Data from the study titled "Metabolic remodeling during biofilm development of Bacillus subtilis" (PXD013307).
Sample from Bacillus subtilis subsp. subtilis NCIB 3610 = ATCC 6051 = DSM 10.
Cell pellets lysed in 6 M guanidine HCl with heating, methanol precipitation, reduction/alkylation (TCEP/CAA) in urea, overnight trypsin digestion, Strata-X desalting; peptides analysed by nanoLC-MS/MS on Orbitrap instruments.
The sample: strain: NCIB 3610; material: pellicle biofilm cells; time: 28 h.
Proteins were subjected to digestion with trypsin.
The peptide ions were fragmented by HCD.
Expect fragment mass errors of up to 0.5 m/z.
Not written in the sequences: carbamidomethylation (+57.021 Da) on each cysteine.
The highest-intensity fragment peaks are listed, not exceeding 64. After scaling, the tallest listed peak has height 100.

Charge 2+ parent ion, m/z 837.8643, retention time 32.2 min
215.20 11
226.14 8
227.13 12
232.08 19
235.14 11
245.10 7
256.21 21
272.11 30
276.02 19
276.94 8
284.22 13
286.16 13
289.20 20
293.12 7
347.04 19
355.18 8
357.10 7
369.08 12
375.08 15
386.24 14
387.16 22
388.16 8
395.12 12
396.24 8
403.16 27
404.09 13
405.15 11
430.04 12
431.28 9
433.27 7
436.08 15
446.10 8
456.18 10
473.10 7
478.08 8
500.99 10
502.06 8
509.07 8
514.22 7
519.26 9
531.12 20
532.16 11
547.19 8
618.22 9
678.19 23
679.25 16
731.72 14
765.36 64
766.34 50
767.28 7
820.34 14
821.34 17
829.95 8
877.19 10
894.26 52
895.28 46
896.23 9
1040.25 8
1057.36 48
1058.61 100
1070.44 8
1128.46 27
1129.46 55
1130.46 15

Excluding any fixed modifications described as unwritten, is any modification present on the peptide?
No modification to report.

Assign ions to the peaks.
| m/z | ion |
|---|---|
| 232.08 | y2 |
| 289.20 | y3 |
| 403.16 | y4 |
| 531.12 | y5 |
| 678.19 | y6 |
| 765.36 | y7 |
| 894.26 | y8 |
| 1057.36 | y9 |
| 1128.46 | y10 |
| 272.11 | b3 |
| 387.16 | b4 |
| 547.19 | b5 |
| 618.22 | b6 |
| 514.22 | y5-NH3 |
| 1040.25 | y9-NH3 |
| 369.08 | b4-H2O |
| 519.26 | a5 |

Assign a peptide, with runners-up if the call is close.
{"TAVDCAYESFQNGGR": "99%"}

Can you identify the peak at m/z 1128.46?
The annotation at m/z 1128.46 is y10, which stands for the last 10 residues (AYESFQNGGR), charge 1+.

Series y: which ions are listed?
y2, y3, y4, y5, y6, y7, y8, y9 and y10.

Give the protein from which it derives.
N-acetylmuramic acid 6-phosphate etherase (murQ, Q45582), residues 54 to 68.

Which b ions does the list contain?
b3, b4, b5 and b6.